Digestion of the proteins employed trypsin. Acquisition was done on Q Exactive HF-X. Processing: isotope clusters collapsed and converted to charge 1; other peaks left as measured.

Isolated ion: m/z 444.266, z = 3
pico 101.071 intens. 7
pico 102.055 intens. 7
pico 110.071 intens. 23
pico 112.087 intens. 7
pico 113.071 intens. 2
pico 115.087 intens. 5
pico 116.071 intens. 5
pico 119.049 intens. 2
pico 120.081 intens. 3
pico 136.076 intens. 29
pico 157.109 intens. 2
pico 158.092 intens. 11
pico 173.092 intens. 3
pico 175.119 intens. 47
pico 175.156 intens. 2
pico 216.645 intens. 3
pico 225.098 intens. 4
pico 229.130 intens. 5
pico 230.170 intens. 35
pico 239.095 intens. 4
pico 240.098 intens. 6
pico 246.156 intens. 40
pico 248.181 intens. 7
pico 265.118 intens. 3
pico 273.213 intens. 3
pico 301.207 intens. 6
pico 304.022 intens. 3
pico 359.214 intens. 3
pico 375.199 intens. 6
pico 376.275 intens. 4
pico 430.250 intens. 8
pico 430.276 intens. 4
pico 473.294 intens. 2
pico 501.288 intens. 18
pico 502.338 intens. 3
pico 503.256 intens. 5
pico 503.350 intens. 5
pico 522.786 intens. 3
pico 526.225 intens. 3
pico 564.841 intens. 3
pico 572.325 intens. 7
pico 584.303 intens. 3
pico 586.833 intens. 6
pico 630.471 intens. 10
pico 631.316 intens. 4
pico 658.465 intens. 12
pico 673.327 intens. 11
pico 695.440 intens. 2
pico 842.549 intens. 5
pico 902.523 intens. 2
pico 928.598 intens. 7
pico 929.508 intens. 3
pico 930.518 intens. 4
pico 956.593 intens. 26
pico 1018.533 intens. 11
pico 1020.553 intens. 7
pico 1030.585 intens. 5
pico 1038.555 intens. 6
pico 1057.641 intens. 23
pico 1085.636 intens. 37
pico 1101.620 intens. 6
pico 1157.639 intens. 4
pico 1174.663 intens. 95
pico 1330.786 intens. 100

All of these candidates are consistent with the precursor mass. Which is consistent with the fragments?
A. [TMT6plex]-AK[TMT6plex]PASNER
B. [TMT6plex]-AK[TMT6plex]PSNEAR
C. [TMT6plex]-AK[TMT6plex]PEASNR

B, namely [TMT6plex]-AK[TMT6plex]PSNEAR. b and y ions matched: 5 for A, 10 for B and 5 for C.

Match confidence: 99%
Peaks accounted for:
  175.119 y1
  246.156 y2
  375.199 y3
  673.327 y6
  1030.585 y7
  301.207 b1
  658.465 b2
  842.549 b4
  956.593 b5
  1085.636 b6
  157.109 y1-H2O
  158.092 y1-NH3
  229.130 y2-NH3
  273.213 a1
  630.471 a2
  928.598 a5
  1057.641 a6
  1330.786 prec
  102.055 imm E
  112.087 imm R-NH3
  230.170 tag ion